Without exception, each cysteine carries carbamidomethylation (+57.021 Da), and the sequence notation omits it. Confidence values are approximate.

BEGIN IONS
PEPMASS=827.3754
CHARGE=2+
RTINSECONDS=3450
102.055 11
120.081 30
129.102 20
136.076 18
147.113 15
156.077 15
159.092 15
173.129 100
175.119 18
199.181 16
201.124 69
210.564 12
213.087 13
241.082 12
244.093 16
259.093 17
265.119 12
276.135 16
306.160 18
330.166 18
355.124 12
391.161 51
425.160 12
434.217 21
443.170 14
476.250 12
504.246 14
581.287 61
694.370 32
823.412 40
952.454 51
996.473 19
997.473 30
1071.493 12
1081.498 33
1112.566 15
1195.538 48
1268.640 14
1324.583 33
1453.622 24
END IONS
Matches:
- SLEENEEEIFQMR | 99%
Modifications: none
Elemental formula: C69H108N18O27S
Share of listed intensity explained: 66%
Bonds covered: 11 of 12
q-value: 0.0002
Source protein: Ran-specific GTPase-activating protein-like (LOC116296877, A0A6P8HZZ7)
Stretches of unproven order: S1-L2
What each peak is: 175.12 is y1 | 306.16 is y2 | 434.22 is y3 | 581.29 is y4 | 694.37 is y5 | 823.41 is y6 | 952.45 is y7 | 1081.50 is y8 | 1195.54 is y9 | 1324.58 is y10 | 1453.62 is y11 | 201.12 is b2 | 330.17 is b3 | 173.13 is a2 | 241.08 is internal EE-H2O | 244.09 is internal EN | 259.09 is internal EE | 276.14 is internal FQ | 102.06 is imm. E | 120.08 is imm. F

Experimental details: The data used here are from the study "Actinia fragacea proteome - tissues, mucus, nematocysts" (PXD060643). The sample was obtained from Actinia fragacea. Conditions of this sample: extract: SDT buffer protein extract, trypsin digest. The peptides result from digestion with trypsin. Instrument = Q Exactive HF; fragmentation = HCD.